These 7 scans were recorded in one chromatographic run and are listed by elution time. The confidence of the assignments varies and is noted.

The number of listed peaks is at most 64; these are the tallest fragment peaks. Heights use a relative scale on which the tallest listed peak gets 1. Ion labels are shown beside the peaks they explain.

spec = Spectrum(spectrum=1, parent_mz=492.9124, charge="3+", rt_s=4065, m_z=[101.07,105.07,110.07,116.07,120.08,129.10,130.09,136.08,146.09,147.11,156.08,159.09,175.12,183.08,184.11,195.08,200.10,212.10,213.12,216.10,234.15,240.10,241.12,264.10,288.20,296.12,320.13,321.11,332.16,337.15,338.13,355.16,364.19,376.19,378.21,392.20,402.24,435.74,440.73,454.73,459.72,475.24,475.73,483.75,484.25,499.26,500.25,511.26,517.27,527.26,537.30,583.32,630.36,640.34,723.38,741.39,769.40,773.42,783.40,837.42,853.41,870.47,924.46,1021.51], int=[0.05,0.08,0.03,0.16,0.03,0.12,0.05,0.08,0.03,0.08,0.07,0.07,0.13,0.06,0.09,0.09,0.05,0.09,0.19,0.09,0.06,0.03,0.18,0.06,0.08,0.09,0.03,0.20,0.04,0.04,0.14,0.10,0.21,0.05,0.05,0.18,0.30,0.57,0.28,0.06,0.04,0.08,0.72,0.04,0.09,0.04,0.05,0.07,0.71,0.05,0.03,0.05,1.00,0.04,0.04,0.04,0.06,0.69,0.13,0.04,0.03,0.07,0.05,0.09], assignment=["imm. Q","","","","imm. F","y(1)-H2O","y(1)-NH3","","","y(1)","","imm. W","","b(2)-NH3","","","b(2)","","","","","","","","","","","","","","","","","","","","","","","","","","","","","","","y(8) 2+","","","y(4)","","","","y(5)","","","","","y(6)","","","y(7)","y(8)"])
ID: AQQQPSNWDKFK [0.90]
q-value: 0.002
Taxon: Saccharomyces cerevisiae
Precursor neutral mass: 1475.715 Da

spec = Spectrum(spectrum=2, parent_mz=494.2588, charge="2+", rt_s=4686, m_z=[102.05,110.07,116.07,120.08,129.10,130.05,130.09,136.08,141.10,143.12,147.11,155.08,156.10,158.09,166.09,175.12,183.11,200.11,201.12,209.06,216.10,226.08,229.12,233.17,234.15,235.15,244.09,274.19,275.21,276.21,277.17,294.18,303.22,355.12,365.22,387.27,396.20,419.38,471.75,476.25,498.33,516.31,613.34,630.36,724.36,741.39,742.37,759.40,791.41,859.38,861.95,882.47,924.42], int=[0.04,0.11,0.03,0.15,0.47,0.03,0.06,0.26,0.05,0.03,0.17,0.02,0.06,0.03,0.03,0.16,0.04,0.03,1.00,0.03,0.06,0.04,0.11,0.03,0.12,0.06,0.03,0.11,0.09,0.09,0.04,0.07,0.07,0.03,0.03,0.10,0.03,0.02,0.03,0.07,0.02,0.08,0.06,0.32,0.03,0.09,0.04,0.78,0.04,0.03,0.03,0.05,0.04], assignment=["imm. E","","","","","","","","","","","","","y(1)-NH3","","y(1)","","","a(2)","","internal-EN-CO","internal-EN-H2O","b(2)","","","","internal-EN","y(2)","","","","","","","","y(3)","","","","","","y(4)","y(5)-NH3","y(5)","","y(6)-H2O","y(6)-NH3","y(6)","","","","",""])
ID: DIENEIVR [0.99]
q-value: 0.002
Taxon: Saccharomyces cerevisiae
Precursor neutral mass: 986.503 Da

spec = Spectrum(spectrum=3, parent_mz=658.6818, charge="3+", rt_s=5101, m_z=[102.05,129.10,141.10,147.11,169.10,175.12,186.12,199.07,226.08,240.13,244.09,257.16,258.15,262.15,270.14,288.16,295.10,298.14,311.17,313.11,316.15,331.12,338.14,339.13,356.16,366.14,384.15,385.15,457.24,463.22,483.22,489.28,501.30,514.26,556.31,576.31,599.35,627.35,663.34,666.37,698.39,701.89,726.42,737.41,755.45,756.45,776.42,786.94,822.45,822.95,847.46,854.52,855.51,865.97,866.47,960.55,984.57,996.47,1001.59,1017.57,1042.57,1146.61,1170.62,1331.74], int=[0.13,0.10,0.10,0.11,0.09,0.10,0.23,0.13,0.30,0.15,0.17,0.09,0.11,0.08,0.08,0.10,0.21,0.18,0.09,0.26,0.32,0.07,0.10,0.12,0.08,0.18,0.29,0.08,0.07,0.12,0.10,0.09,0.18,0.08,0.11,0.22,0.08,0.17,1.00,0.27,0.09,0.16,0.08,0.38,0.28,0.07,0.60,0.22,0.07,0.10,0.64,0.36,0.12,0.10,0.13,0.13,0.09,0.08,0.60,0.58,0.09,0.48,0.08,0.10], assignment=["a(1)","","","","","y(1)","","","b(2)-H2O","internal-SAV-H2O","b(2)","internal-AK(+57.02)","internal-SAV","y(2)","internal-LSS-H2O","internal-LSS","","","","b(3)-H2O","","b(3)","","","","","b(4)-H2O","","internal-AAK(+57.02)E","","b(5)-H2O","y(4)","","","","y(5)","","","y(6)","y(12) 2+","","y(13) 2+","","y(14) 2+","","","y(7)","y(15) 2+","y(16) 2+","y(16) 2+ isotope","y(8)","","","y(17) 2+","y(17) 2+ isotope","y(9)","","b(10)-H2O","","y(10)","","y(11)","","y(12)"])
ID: ENSAVAAK(+57.02)EGLALSSNISR [0.75]
Precursor neutral mass: 1973.024 Da

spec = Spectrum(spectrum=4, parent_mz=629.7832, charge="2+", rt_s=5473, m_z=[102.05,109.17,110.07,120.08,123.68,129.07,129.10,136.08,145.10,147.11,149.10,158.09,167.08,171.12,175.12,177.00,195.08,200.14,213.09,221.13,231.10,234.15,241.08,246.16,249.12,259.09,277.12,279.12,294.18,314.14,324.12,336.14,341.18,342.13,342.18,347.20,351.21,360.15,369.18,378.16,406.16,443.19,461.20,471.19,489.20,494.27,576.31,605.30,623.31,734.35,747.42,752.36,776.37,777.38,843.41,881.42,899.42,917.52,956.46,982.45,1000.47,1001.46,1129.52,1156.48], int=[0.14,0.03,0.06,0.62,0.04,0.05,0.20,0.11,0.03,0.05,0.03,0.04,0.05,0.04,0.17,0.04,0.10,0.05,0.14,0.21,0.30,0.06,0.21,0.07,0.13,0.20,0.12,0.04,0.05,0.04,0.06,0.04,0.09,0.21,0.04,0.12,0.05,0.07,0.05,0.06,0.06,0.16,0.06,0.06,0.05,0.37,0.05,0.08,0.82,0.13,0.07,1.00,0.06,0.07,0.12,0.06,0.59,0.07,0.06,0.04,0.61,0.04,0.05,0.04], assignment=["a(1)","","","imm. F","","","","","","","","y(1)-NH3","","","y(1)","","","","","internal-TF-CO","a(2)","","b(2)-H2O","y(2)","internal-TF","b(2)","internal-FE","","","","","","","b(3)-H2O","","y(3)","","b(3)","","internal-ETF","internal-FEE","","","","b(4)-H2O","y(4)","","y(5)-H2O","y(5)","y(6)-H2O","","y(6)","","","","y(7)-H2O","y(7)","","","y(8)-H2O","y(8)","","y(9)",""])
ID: EETFEEFTAR [0.99]
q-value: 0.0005
Taxon: Saccharomyces cerevisiae
Precursor neutral mass: 1257.552 Da

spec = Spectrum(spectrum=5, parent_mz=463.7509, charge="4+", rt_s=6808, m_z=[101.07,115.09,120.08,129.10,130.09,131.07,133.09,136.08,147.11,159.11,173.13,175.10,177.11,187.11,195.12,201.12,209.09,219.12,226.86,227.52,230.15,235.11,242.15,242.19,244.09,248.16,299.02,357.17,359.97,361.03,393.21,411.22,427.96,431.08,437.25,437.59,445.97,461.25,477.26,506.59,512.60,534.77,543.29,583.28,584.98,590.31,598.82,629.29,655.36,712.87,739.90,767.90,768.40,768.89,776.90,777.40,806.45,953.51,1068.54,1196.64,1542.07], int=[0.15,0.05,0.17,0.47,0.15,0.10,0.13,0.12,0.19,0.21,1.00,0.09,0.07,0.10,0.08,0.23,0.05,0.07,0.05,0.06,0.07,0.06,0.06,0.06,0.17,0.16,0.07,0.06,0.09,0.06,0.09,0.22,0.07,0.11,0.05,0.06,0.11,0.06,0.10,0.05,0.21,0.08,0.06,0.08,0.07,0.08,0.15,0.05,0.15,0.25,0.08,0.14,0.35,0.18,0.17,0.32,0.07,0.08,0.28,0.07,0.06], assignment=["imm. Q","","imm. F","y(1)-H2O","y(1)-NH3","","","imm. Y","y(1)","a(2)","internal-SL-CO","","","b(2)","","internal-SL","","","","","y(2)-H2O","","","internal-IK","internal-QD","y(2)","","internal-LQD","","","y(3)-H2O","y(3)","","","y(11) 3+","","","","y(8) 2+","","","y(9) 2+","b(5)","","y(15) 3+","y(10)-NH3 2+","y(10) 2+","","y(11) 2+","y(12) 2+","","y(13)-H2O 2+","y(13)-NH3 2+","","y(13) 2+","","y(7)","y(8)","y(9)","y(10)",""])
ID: VSLQDIKDFAD(-18.01)KVYTK [0.85]
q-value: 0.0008
Taxon: Saccharomyces cerevisiae
Precursor neutral mass: 1850.974 Da

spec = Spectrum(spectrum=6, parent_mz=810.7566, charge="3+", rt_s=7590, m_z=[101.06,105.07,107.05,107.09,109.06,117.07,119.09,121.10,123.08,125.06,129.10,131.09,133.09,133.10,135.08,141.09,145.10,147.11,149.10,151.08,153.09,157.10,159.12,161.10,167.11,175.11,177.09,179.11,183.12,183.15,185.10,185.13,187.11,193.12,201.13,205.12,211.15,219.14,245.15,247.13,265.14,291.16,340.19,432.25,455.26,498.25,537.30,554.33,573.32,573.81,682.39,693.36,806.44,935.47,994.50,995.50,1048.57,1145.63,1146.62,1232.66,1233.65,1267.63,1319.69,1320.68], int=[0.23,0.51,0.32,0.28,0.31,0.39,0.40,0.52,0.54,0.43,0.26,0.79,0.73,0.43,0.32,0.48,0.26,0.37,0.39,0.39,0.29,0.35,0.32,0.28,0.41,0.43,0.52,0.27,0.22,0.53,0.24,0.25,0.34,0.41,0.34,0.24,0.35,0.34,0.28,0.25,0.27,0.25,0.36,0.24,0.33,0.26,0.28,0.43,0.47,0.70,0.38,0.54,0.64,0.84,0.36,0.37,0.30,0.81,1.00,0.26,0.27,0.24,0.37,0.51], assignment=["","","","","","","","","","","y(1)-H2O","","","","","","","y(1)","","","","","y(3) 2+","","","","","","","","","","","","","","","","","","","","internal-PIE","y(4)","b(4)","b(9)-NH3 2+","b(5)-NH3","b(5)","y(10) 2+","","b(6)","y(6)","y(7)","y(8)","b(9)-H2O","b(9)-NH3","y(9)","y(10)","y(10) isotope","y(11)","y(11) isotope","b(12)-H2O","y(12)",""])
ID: (+27.99)-LKNAVQNESVSSPIELNFDAVK [0.75]; or LK(+27.99)NAVQNESVSSPIELNFDAVK [0.10]
Taxon: Saccharomyces cerevisiae
Precursor neutral mass: 2429.248 Da

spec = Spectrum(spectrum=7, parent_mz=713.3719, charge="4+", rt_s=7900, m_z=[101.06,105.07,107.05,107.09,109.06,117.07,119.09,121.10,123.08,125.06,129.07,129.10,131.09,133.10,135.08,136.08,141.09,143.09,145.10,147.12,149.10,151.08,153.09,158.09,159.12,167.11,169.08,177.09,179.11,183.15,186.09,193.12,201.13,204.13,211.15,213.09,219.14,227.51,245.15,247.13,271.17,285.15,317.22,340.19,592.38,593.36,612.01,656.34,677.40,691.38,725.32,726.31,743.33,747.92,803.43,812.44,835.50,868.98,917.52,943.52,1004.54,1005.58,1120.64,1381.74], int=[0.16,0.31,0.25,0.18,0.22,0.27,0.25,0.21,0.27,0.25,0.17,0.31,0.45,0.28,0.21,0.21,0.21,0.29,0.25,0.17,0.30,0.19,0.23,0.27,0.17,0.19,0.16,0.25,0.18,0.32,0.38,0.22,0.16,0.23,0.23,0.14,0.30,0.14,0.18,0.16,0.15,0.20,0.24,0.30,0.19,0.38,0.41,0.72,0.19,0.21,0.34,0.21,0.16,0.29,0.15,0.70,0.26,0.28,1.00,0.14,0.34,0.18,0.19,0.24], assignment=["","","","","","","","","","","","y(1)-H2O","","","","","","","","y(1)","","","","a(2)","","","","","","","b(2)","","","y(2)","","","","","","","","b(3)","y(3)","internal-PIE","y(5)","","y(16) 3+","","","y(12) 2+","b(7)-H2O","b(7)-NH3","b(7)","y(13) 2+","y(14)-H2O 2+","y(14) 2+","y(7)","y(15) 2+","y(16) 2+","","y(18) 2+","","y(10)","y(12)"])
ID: NAVQNESVSSPIELNFDAVKDFKLGK via the M+1 peak [0.98]
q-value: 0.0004
Taxon: Saccharomyces cerevisiae
Precursor neutral mass: 2849.458 Da (M+1 peak)

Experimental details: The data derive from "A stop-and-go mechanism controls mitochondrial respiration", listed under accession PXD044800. Taxonomy: Saccharomyces cerevisiae. The proteins were cleaved with trypsin. The instrument used was Orbitrap Exploris 480.